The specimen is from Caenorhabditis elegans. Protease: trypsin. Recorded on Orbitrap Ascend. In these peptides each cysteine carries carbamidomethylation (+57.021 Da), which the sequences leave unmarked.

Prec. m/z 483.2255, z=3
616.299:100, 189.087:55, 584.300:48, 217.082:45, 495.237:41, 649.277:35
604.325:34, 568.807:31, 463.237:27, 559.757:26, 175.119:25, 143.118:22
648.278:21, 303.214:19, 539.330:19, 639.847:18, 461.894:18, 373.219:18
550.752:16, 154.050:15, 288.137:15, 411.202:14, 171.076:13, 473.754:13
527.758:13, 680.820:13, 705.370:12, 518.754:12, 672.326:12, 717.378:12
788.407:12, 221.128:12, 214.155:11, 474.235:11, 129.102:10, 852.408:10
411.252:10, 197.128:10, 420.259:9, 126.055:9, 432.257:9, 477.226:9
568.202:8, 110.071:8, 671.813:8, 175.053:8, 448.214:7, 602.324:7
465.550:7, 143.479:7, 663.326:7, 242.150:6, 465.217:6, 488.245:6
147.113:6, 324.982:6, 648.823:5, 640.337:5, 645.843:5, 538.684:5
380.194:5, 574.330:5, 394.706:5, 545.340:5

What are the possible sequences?
SELEHM[+15.9949]CLEKR
How sure: 0.99
Other contenders: none

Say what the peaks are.
y1 = 175.119, y2 = 303.214, y3 = 432.257, y4 = 545.340, y5 = 705.370, y6 = 852.408, y7++ = 495.237, y8++ = 559.757, y9++ = 616.299, y9+++ = 411.202, y10++ = 680.820, b2 = 217.082, y6-CH4SO = 788.407, y7-CH4SO++ = 463.237, y8-CH4SO++ = 527.758, y8-H2O++ = 550.752, y9-CH4SO++ = 584.300, y10-CH4SO++ = 648.823, y10-H2O++ = 671.813, a2 = 189.087, prec-CH4SO+++ = 461.894, prec-H2O+++ = 477.226, int. LEH = 380.194, immonium H = 110.071